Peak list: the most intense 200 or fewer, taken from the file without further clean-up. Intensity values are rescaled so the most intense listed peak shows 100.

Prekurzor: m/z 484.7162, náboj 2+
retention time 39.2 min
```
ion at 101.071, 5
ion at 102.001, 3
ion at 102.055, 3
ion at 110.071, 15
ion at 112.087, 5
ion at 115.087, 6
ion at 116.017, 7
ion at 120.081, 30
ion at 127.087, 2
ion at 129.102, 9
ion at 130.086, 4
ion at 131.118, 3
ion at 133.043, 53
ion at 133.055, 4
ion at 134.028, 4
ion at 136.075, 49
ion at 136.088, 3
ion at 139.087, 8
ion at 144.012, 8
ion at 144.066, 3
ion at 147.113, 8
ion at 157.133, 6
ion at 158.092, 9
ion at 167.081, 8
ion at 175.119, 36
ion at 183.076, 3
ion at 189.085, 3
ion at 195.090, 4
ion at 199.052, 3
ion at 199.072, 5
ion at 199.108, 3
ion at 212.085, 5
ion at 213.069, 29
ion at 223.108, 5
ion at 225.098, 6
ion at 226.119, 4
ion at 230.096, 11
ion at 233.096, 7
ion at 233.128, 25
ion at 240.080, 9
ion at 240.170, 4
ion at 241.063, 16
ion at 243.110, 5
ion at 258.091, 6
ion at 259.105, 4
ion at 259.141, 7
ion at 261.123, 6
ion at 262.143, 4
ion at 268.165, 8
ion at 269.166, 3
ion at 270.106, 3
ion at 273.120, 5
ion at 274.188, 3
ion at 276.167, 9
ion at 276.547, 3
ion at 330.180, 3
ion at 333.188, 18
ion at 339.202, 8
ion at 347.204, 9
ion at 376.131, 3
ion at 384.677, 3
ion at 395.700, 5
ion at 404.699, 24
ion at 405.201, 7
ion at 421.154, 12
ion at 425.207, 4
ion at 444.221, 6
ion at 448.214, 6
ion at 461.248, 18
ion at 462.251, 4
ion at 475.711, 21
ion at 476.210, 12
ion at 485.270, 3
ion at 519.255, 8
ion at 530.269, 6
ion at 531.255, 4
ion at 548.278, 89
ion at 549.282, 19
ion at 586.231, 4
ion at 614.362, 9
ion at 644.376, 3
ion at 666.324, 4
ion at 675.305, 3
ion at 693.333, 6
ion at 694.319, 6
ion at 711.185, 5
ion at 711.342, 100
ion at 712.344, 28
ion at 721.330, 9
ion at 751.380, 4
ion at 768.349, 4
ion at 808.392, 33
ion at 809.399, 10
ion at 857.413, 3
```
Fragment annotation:
175.119: y1
276.167: y2
347.204: y3
461.248: y4
548.278: y5
711.342: y6
808.392: y7
404.699: y7^2
258.091: b2
421.154: b3
158.092: y1-NH3
259.141: y2-NH3
330.180: y3-NH3
444.221: y4-NH3
530.269: y5-H2O
531.255: y5-NH3
693.333: y6-H2O
694.319: y6-NH3
395.700: y7-H2O^2
240.080: b2-H2O
133.043: a1
230.096: a2
475.711: precursor-H2O^2
233.128: internal PY-CO
261.123: internal PY
273.120: internal SNA
112.087: Imm-R-NH3
136.075: Imm-Y
405.201: y7^2 13C
462.251: y4 13C
476.210: precursor-H2O^2 13C
549.282: y5 13C
712.344: y6 13C
809.399: y7 13C
Best match: C(cam)PYSNATR (0.99)
Precursor mass error: -0.3 ppm
Bonds covered: 7 of 7
Source protein: Organic hydroperoxide resistance protein OhrB, 0smC family (ohrB, Q1LH86)
Species: Cupriavidus metallidurans
Observed mass: 967.418 Da
Termini: one end was not made by the enzyme
Stretches of unproven order: none

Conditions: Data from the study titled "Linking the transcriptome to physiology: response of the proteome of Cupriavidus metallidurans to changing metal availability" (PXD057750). Organism of origin: Cupriavidus metallidurans CH34. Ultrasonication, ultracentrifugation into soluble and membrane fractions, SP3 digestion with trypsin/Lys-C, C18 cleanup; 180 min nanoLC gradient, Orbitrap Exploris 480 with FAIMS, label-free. Recorded for this sample: medium: Tris-buffered mineral salt medium with sodium gluconate. Digestion: trypsin. Acquired on Orbitrap Exploris 480 with HCD.